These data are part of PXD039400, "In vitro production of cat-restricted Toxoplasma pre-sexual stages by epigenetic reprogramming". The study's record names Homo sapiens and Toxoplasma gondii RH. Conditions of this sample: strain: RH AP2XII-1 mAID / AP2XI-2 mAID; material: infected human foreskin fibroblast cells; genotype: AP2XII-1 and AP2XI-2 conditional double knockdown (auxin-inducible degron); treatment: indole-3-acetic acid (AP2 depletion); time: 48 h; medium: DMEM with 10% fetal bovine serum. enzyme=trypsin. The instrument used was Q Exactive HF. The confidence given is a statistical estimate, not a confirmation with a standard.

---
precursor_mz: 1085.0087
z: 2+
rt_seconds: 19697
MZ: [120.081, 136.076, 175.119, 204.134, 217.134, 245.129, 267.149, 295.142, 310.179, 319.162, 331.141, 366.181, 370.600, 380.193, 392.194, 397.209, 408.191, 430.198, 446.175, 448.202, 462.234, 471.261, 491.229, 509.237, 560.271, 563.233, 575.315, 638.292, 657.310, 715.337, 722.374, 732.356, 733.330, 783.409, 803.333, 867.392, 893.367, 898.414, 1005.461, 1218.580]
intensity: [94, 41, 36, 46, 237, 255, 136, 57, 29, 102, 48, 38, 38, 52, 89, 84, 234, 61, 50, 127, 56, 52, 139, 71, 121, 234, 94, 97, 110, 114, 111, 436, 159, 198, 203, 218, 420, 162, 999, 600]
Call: FFPFYTFNVLC[Carbamidomethyl]GIDEN[Deamidated]GK (85%)
Modified residues: carbamidomethylation on C11 and deamidation on N16
Chemical formula: C103H141N21O29S
Calculated mass: 2167.9925 Da
Mass error: +4.8 ppm
Share of listed intensity explained: 32%
Neutral mass: 2168.003 Da
Order taken from the database: F4-L10, G12-I13, G17-K18
Fragment assignments: immonium F = 120.08; immonium Y = 136.08; y(2) = 204.13; a(2) = 267.15; b(2) = 295.14; y(3) = 319.16; LC[Carbamidomethyl]G internal = 331.14; b(3) = 392.19; PFY internal = 408.19; y(4)-H2O = 430.20; y(4) = 448.20; TFNV internal = 462.23; PFYT internal = 509.24; y(5) = 563.23; y(7)-H2O = 715.34; y(7) = 733.33; y(8) = 893.37